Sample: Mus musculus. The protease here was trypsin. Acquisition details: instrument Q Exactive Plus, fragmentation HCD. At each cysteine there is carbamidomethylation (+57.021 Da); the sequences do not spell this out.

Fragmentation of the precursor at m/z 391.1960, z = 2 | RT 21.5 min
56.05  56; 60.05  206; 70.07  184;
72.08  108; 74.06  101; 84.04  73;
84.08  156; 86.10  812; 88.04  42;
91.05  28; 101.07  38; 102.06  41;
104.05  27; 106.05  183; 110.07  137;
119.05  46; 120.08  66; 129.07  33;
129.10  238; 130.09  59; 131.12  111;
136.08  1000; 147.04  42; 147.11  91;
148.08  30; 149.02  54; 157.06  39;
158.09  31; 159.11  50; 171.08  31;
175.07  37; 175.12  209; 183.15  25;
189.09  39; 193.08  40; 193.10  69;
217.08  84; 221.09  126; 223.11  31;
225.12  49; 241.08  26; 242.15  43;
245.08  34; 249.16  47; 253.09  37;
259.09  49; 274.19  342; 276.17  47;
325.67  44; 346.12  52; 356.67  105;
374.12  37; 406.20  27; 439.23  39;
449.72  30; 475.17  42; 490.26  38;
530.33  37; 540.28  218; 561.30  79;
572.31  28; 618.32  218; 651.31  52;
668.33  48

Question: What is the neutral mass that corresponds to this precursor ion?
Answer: (m/z − 1.00728) × 2 = 780.377 Da.

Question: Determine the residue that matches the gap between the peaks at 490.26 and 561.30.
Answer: Delta = 71.04; match: alanine (A) (residue mass 71.04).

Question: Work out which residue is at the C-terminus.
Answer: That is arginine (R).

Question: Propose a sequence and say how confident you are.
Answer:
1. YGATDVR: firm, 99%

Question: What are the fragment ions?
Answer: immonium V = 72.08 | immonium T = 74.06 | immonium D = 88.04 | immonium Y = 136.08 | y1-NH3 = 158.09 | y1 = 175.12 | a2 = 193.10 | b2 = 221.09 | y2 = 274.19 | y4 = 490.26 | y5 = 561.30 | y6 = 618.32

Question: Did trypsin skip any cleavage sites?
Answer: Count: 0.